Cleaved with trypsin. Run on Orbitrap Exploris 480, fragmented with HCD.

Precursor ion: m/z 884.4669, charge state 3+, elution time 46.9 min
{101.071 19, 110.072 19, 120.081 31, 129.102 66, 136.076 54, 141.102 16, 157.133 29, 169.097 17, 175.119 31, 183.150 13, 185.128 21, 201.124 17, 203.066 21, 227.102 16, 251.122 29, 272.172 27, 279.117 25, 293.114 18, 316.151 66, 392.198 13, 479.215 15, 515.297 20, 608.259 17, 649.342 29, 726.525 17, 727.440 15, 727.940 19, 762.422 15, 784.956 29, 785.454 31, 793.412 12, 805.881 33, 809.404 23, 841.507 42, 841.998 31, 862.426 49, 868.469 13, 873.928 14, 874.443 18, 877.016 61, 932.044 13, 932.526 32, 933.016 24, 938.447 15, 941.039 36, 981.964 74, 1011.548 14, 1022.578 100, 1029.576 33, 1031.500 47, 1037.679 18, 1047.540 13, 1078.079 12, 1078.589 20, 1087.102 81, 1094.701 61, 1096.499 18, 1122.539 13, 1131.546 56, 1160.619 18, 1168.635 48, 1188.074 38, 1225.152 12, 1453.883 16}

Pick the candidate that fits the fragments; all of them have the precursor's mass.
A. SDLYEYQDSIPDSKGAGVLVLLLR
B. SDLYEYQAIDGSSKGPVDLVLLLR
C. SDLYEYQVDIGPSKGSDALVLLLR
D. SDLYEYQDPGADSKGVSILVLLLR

Option B: SDLYEYQAIDGSSKGPVDLVLLLR.

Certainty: 99%
Annotated peaks: 101.071 imm. Q, 136.076 imm. Y, 157.133 internal AI-CO, 175.119 y(1), 185.128 internal AI, 203.066 b(2), 293.114 internal YE, 316.151 b(3), 479.215 b(4), 608.259 b(5), 726.525 y(6), 727.440 y(14)++, 727.940 y(14)++ isotope, 784.956 y(15)++, 785.454 y(15)++ isotope, 841.507 y(16)++, 877.016 y(17)++, 932.044 y(18)-H2O++, 932.526 y(18)-NH3++, 941.039 y(18)++, 1022.578 y(19)++, 1037.679 y(9), 1078.589 y(20)-NH3++, 1087.102 y(20)++, 1094.701 y(10), 1168.635 y(21)++, 1453.883 y(14)